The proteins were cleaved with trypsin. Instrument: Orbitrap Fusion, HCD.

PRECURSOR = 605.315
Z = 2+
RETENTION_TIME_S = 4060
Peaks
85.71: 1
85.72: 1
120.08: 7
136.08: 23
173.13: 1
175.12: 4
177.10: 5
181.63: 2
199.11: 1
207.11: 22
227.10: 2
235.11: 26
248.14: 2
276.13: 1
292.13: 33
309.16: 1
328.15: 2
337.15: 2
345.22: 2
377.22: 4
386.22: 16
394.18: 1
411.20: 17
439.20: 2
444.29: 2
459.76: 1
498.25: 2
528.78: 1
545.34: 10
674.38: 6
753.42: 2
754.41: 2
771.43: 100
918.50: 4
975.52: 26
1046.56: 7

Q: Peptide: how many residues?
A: The peptide has 11 residues.

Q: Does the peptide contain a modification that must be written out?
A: Nope.

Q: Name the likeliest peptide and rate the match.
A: YAGFPETVAVR
Reliability: 0.99
Close rivals: none in contention

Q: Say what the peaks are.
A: 771.43 -> y7 | 292.13 -> b3 | 235.11 -> b2 | 975.52 -> y9 | 136.08 -> immonium Y | 207.11 -> a2 | 411.20 -> a4 | 386.22 -> y7(2+) | 545.34 -> y5 | 1046.56 -> y10 | 120.08 -> immonium F | 674.38 -> y6 | 918.50 -> y8 | 175.12 -> y1 | 377.22 -> y7-H2O(2+) | 227.10 -> PE internal | 754.41 -> y7-NH3 | 345.22 -> y3 | 444.29 -> y4 | 328.15 -> PET internal | 753.42 -> y7-H2O | 498.25 -> PETVA internal | 439.20 -> b4 | 276.13 -> AGF internal | 199.11 -> PE-CO internal | 459.76 -> y8(2+)

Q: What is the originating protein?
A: 3-ketoacyl-CoA thiolase 2, peroxisomal (PED1, Q56WD9), residues 122 to 132.

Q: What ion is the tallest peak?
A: The peak at m/z 771.43 belongs to y7, i.e. the last 7 residues (PETVAVR), charge 1+.

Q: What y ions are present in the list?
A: y1, y3, y4, y5, y6, y7, y8, y9 and y10.

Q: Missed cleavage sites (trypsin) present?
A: No.